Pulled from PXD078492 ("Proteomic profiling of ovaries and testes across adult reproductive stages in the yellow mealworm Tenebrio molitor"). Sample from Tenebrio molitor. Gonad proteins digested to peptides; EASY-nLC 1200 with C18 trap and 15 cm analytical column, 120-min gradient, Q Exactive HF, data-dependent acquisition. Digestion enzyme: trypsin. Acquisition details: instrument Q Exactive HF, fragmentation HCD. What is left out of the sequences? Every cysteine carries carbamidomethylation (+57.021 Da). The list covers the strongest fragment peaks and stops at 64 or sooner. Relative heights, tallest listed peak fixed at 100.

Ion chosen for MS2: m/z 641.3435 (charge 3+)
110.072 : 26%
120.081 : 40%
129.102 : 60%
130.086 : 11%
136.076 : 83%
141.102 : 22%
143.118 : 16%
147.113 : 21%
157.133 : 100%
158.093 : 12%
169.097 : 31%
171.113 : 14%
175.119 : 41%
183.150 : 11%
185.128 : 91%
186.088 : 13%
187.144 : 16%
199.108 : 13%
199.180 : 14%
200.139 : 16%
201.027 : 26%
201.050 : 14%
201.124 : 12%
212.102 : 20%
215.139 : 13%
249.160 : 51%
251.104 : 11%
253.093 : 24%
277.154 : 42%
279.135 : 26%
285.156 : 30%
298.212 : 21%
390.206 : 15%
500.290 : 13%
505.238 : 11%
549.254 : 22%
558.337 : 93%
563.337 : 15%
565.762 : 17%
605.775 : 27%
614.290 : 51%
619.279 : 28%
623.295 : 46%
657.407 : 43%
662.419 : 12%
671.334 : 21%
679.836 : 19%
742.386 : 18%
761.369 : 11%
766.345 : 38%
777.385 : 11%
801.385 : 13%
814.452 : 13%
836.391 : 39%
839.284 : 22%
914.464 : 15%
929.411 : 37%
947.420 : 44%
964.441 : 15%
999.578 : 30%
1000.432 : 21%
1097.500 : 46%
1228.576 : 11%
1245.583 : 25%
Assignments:
175.119: y1 +R
390.206: y3 +SQ
505.238: y4 +D
619.279: y5 +N
766.345: y6 +F
929.411: y7 +Y
1097.500: y9 +PA
549.254: y9^2
158.093: y1-NH3
285.156: internal-NAV
120.081: F immonium
136.076: Y immonium
Top candidate: VKNAVITVPAYFNDSQR
Match confidence: very high
Mods: none; Formula: C86H136N24O26; Precursor error: +1.5 ppm; Matched intensity: 23%; Bond coverage: 7 of 16; Protein match: Heat shock 70 kDa protein cognate 5 (GEV33_010025, A0A8J6LB55); Residues: 192-208; Measured neutral mass: 1921.009 Da